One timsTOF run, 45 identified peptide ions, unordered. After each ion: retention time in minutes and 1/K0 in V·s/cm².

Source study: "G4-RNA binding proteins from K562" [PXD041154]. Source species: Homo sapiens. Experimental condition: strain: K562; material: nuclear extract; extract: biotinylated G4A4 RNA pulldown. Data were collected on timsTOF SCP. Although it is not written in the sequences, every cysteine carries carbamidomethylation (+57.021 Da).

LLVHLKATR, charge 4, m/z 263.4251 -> 1/K0 0.643, RT 14.0 min
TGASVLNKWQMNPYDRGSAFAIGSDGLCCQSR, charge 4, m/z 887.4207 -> 1/K0 1.083, RT 30.8 min
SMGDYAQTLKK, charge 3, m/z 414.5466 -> 1/K0 0.710, RT 15.9 min
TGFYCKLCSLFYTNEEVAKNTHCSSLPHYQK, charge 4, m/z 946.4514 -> 1/K0 1.093, RT 30.7 min
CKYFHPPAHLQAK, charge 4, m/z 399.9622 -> 1/K0 0.753, RT 13.3 min
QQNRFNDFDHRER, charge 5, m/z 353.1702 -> 1/K0 0.660, RT 11.3 min
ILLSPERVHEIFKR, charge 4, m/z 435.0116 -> 1/K0 0.744, RT 25.0 min
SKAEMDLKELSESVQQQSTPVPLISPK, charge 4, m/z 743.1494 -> 1/K0 0.980, RT 31.9 min
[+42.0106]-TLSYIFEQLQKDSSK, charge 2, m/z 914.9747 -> 1/K0 1.127, RT 32.7 min
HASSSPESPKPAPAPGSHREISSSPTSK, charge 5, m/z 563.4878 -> 1/K0 0.863, RT 8.1 min
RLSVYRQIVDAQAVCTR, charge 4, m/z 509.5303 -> 1/K0 0.804, RT 21.7 min
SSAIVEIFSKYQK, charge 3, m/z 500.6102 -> 1/K0 0.752, RT 30.6 min
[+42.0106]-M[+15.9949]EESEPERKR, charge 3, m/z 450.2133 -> 1/K0 0.707, RT 6.5 min
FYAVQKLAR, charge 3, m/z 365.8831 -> 1/K0 0.741, RT 17.9 min
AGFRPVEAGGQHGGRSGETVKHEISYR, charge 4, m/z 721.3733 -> 1/K0 0.946, RT 13.2 min
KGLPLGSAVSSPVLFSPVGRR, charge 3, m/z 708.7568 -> 1/K0 0.984, RT 28.6 min
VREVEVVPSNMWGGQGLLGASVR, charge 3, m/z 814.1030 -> 1/K0 0.946, RT 33.7 min
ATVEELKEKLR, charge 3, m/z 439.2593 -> 1/K0 0.750, RT 17.1 min
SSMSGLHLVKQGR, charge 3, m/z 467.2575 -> 1/K0 0.807, RT 14.3 min
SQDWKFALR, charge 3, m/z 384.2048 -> 1/K0 0.697, RT 24.4 min
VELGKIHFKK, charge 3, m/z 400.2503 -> 1/K0 0.732, RT 14.5 min
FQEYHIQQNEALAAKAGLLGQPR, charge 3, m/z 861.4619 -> 1/K0 1.071, RT 26.2 min
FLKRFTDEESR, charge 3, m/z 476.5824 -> 1/K0 0.788, RT 14.4 min
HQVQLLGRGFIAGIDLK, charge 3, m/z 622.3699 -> 1/K0 0.917, RT 30.5 min
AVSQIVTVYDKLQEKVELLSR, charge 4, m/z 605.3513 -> 1/K0 0.846, RT 39.7 min
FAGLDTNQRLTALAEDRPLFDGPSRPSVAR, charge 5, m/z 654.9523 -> 1/K0 0.924, RT 30.1 min
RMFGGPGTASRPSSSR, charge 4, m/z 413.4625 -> 1/K0 0.768, RT 10.6 min
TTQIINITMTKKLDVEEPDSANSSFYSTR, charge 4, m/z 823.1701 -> 1/K0 1.032, RT 29.1 min
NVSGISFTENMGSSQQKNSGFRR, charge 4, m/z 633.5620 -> 1/K0 0.875, RT 20.6 min
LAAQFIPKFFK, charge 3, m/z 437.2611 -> 1/K0 0.773, RT 32.3 min
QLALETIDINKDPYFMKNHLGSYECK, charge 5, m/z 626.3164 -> 1/K0 0.895, RT 30.0 min
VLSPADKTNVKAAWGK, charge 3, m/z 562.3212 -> 1/K0 0.860, RT 16.3 min
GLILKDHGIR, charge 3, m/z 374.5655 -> 1/K0 0.708, RT 14.8 min
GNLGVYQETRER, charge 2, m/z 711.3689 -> 1/K0 0.985, RT 14.1 min
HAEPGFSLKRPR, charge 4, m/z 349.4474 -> 1/K0 0.667, RT 12.5 min
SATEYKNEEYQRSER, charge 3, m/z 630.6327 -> 1/K0 0.881, RT 9.2 min
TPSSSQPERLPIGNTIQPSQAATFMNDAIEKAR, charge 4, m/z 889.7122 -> 1/K0 1.048, RT 34.6 min
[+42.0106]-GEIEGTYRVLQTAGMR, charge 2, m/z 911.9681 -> 1/K0 1.167, RT 34.3 min
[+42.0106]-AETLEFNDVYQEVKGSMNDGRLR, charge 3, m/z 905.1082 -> 1/K0 1.095, RT 40.3 min
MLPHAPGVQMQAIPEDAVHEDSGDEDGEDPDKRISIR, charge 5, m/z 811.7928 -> 1/K0 1.015, RT 24.4 min
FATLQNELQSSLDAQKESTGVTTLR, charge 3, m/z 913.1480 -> 1/K0 1.019, RT 31.7 min
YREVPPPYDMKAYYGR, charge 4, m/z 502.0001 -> 1/K0 0.793, RT 21.5 min
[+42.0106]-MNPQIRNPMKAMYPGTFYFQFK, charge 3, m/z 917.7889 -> 1/K0 1.008, RT 39.7 min
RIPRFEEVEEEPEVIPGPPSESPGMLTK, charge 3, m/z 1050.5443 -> 1/K0 1.008, RT 28.5 min
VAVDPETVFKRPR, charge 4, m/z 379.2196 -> 1/K0 0.704, RT 20.3 min